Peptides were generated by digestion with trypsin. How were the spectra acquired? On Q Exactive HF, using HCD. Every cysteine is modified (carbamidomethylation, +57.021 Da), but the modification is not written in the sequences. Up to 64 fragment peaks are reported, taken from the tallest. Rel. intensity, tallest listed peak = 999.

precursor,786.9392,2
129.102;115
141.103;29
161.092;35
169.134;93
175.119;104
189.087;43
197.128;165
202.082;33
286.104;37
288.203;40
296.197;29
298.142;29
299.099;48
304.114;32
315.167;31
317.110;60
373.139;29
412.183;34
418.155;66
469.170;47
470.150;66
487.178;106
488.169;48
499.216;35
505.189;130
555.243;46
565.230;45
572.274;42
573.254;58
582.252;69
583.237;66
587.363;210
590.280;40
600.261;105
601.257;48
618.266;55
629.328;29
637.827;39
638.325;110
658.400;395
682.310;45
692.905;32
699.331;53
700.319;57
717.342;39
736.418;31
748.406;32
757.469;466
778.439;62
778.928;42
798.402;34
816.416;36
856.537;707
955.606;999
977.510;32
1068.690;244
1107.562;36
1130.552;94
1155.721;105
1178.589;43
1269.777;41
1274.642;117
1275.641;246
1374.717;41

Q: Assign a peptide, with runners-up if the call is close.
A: TSDNSIVVVAGNKLR, 99%

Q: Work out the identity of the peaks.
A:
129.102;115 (unknown)
141.103;29 (unknown)
161.092;35 (a2)
169.134;93 (unknown)
175.119;104 (y1)
189.087;43 (b2)
197.128;165 (unknown)
202.082;33 (internal NS)
286.104;37 (b3-H2O)
288.203;40 (y2)
296.197;29 (unknown)
298.142;29 (unknown)
299.099;48 (internal SDN-H2O)
304.114;32 (b3)
315.167;31 (internal NSI)
317.110;60 (internal SDN)
373.139;29 (unknown)
412.183;34 (unknown)
418.155;66 (b4)
469.170;47 (unknown)
470.150;66 (unknown)
487.178;106 (b5-H2O)
488.169;48 (unknown)
499.216;35 (unknown)
505.189;130 (b5)
555.243;46 (unknown)
565.230;45 (unknown)
572.274;42 (unknown)
573.254;58 (unknown)
582.252;69 (unknown)
583.237;66 (unknown)
587.363;210 (y5)
590.280;40 (unknown)
600.261;105 (b6-H2O)
601.257;48 (unknown)
618.266;55 (unknown)
629.328;29 (unknown)
637.827;39 (unknown)
638.325;110 (unknown)
658.400;395 (y6)
682.310;45 (unknown)
692.905;32 (y13²⁺)
699.331;53 (b7-H2O)
700.319;57 (b7-NH3)
717.342;39 (b7)
736.418;31 (y14²⁺)
748.406;32 (unknown)
757.469;466 (y7)
778.439;62 (unknown)
778.928;42 (unknown)
798.402;34 (b8-H2O)
816.416;36 (b8)
856.537;707 (y8)
955.606;999 (y9)
977.510;32 (unknown)
1068.690;244 (y10)
1107.562;36 (unknown)
1130.552;94 (unknown)
1155.721;105 (y11)
1178.589;43 (unknown)
1269.777;41 (unknown)
1274.642;117 (unknown)
1275.641;246 (unknown)
1374.717;41 (unknown)

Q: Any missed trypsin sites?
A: Count: 1. Location: after K13.

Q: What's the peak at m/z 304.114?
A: The m/z 304.114 peak is b3, meaning the first 3 residues (TSD), charge 1+.